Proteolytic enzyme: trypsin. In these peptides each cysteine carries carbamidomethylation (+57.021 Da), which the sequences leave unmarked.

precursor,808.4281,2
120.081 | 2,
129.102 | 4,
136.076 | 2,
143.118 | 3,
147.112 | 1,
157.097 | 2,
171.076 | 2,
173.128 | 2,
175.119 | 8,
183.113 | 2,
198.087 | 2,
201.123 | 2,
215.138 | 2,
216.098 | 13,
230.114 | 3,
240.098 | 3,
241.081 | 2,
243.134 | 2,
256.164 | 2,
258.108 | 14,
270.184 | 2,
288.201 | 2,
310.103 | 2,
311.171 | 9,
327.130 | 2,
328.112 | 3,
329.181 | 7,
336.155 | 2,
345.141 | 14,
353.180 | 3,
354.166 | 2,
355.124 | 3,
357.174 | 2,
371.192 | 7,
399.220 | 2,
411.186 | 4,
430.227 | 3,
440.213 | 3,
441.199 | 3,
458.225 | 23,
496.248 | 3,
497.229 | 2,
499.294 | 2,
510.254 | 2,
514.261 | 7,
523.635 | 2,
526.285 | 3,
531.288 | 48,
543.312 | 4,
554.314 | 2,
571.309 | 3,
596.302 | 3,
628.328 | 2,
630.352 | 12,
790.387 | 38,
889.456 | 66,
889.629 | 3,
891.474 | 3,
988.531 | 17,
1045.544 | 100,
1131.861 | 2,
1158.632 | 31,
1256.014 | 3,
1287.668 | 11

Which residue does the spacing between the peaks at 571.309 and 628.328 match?
The gap comes to 57.019. The residue that fits is glycine (G), residue mass 57.021.

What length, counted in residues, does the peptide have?
15 residues.

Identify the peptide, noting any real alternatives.
LSQELGVVCVPTSAR (0.99)

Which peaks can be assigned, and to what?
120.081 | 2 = none,
129.102 | 4 = internal GV-CO,
136.076 | 2 = none,
143.118 | 3 = none,
147.112 | 1 = none,
157.097 | 2 = internal GV,
171.076 | 2 = none,
173.128 | 2 = a2,
175.119 | 8 = y1,
183.113 | 2 = b2-H2O,
198.087 | 2 = internal SQ-H2O,
201.123 | 2 = b2,
215.138 | 2 = internal EL-CO,
216.098 | 13 = internal SQ,
230.114 | 3 = internal QE-CO,
240.098 | 3 = internal QE-H2O,
241.081 | 2 = none,
243.134 | 2 = internal EL,
256.164 | 2 = internal GVV,
258.108 | 14 = internal QE,
270.184 | 2 = none,
288.201 | 2 = none,
310.103 | 2 = none,
311.171 | 9 = b3-H2O,
327.130 | 2 = internal SQE-H2O,
328.112 | 3 = none,
329.181 | 7 = b3,
336.155 | 2 = none,
345.141 | 14 = internal SQE,
353.180 | 3 = internal QEL-H2O,
354.166 | 2 = none,
355.124 | 3 = none,
357.174 | 2 = internal PTSA,
371.192 | 7 = internal QEL,
399.220 | 2 = none,
411.186 | 4 = none,
430.227 | 3 = a4,
440.213 | 3 = b4-H2O,
441.199 | 3 = b4-NH3,
458.225 | 23 = b4,
496.248 | 3 = none,
497.229 | 2 = none,
499.294 | 2 = none,
510.254 | 2 = none,
514.261 | 7 = y5-NH3,
523.635 | 2 = none,
526.285 | 3 = none,
531.288 | 48 = y5,
543.312 | 4 = a5,
554.314 | 2 = none,
571.309 | 3 = b5,
596.302 | 3 = none,
628.328 | 2 = b6,
630.352 | 12 = y6,
790.387 | 38 = y7,
889.456 | 66 = y8,
889.629 | 3 = none,
891.474 | 3 = none,
988.531 | 17 = y9,
1045.544 | 100 = y10,
1131.861 | 2 = none,
1158.632 | 31 = y11,
1256.014 | 3 = none,
1287.668 | 11 = y12

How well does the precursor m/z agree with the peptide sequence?
m/z (calc) = 808.4272; error = +1.1 ppm.

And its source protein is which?
Fe(2+) transporter FeoB (feoB, Q9ZLF3, Helicobacter pylori), residues 133 to 147.